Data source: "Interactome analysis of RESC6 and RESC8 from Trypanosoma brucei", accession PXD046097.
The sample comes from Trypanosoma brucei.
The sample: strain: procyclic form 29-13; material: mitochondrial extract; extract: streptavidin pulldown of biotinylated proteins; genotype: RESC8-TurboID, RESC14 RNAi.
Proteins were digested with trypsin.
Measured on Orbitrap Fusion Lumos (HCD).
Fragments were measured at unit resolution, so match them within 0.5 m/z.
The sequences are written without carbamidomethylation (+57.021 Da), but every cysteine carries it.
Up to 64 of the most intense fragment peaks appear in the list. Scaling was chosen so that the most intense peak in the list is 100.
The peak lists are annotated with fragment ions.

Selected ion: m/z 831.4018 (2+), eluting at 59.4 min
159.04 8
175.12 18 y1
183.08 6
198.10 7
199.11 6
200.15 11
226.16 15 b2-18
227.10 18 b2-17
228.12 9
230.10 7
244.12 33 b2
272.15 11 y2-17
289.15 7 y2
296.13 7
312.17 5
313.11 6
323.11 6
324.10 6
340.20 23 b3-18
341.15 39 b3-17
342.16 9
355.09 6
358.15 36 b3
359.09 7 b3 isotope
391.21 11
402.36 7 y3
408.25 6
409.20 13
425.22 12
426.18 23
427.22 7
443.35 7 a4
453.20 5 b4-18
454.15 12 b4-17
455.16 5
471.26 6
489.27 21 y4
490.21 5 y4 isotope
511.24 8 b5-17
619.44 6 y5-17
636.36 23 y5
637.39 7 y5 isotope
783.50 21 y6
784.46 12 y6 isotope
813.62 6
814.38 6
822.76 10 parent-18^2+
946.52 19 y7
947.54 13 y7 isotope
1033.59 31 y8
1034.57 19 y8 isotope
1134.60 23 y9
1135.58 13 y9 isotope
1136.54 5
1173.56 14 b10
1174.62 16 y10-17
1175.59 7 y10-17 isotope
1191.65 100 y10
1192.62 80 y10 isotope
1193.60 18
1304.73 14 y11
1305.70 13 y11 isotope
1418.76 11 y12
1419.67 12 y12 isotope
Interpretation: QDNIGTSYFFSLNR
Confidence in the match: 99%
Modifications: none
Elemental formula: C74H108N20O24
Monoisotopic mass: 1660.7845 Da
Error: +2.7 ppm
Matched intensity: 77%
Protein match: Uncharacterized protein (30M24.380, Q586P5)
Neutral mass: 1660.789 Da
Order not shown by the fragments: Q1-D2